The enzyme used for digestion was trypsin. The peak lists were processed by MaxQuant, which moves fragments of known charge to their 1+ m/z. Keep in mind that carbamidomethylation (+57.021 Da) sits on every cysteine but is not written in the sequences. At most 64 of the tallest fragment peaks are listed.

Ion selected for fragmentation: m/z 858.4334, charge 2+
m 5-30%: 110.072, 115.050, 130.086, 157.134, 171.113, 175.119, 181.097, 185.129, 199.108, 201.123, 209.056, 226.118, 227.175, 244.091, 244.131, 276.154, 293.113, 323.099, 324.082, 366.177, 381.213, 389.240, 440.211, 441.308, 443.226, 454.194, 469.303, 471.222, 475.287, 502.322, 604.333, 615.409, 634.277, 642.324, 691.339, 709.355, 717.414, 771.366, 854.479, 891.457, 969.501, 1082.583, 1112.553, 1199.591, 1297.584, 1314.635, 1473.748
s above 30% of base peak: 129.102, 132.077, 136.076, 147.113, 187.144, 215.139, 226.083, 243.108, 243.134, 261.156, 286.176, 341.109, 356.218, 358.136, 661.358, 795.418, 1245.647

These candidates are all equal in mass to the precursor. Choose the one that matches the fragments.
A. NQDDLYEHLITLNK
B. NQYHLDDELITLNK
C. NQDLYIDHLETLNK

The peptide is NQDLYIDHLETLNK (C).

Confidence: 0.99
Assignments: 147.11 -> y1+, 261.16 -> y2+, 475.29 -> y4+, 604.33 -> y5+, 717.41 -> y6+, 854.48 -> y7+, 969.50 -> y8+, 1082.58 -> y9+, 1245.65 -> y10+, 1473.75 -> y12+, 243.11 -> b2+, 358.14 -> b3+, 471.22 -> b4+, 634.28 -> b5+, 129.10 -> y1-H2O+, 130.09 -> y1-NH3+, 244.13 -> y2-NH3+, 226.08 -> b2-NH3+, 341.11 -> b3-NH3+, 454.19 -> b4-NH3+, 443.23 -> a4+, 187.14 -> int TL-CO, 215.14 -> int TL, 243.13 -> int LE, 244.09 -> int QD, 366.18 -> int IDH, 110.07 -> immonium H, 136.08 -> immonium Y